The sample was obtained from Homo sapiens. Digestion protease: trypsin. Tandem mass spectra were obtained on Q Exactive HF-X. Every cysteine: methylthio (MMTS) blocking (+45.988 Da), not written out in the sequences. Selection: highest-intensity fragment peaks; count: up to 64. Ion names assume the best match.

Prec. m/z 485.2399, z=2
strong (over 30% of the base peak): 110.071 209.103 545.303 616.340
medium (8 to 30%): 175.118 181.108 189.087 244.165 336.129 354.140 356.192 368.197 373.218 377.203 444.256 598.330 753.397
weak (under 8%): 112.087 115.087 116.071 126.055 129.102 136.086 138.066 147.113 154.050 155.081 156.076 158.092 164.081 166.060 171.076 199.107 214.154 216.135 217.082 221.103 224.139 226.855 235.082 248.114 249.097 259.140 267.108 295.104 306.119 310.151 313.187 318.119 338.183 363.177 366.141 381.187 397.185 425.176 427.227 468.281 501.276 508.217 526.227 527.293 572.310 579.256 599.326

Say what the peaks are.
175.118 → y1
373.218 → y3
444.256 → y4
545.303 → y5
616.340 → y6
753.397 → y7
377.203 → y7^2
217.082 → b2
354.140 → b3
425.176 → b4
526.227 → b5
158.092 → y1-17
259.140 → y2-17
356.192 → y3-17
427.227 → y4-17
527.293 → y5-18
598.330 → y6-18
368.197 → y7-18^2
336.129 → b3-18
508.217 → b5-18
579.256 → b6-18
189.087 → a2
397.185 → a4
181.108 → int. HA-28
199.107 → int. PT
209.103 → int. HA
249.097 → int. EH-18
267.108 → int. EH
310.151 → int. HAT
381.187 → int. HATA
110.071 → Imm-H
112.087 → Imm-R-17

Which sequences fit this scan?
SEHATAPTR
Match confidence: 0.99
Other contenders: n/a

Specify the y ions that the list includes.
y1, y3, y4, y5, y6 and y7.

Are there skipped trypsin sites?
No.